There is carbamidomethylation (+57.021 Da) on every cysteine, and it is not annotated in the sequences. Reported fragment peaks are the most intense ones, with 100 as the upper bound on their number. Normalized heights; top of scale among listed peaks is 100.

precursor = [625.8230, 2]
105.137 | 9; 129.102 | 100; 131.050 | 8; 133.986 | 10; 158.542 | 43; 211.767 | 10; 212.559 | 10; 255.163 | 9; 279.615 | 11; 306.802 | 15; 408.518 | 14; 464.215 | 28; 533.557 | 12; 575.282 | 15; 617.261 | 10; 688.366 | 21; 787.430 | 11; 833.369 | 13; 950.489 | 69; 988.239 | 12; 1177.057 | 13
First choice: DGKYVLAGEGNK
Certainty: probable, 90%
Modified residues: none
Molecular formula: C54H87N15O19
Theoretical neutral mass: 1249.6303 Da
Intensity explained: 55%
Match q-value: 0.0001
Observed mass: 1249.631 Da
Stretches of unproven order: D1-K3, A7-K12
Fragment matches: y1-H2O (129.102), b4 (464.215), y6 (575.282), y7 (688.366), y8 (787.430), y9 (950.489)

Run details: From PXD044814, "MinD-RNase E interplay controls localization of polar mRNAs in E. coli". The sample derives from Escherichia coli. Sample details: strain: chi1488 (minicell-producing); material: minicells (cell poles); extract: anti-GFP pull-down of MS2-GFP-bound RNA, on-bead tryptic digest. Protease: trypsin. Spectra from Q Exactive Plus. The software merged each recognised isotope cluster into one peak at charge 1.